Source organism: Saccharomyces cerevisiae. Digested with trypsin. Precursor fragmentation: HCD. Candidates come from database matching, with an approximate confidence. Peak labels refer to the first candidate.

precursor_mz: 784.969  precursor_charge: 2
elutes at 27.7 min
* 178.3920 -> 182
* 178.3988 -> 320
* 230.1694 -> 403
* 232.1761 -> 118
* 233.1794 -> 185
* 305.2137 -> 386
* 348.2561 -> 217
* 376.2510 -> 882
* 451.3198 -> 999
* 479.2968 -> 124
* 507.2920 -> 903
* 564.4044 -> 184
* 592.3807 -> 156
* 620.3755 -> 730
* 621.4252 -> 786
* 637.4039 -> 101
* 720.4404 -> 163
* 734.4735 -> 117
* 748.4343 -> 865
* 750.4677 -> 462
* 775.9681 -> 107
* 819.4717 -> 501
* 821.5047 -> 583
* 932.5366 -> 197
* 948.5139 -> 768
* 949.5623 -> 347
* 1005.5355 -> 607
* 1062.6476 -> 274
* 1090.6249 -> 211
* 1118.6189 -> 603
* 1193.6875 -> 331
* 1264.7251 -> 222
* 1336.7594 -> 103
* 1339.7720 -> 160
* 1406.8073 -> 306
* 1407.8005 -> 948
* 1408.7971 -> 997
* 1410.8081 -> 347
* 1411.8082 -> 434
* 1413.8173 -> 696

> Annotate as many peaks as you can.
451.3198 y1 +K[TMTpro]; 564.4044 y2 +I; 621.4252 y3 +G; 750.4677 y4 +E; 821.5047 y5 +A; 949.5623 y6 +Q; 1062.6476 y7 +L; 1193.6875 y8 +M; 376.2510 b1 +[TMTpro]-A; 507.2920 b2 +M; 620.3755 b3 +L; 748.4343 b4 +Q; 819.4717 b5 +A; 948.5139 b6 +E; 1005.5355 b7 +G; 1118.6189 b8 +I; 932.5366 y6-NH3; 348.2561 a1; 479.2968 a2; 592.3807 a3; 720.4404 a4; 1090.6249 a8; 775.9681 precursor-H2O 2+; 305.2137 intact tag

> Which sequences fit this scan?
[TMTpro]-AMLQAEGIK[TMTpro] 0.99

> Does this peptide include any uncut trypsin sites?
No site was missed.

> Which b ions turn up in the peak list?
b1, b2, b3, b4, b5, b6, b7 and b8.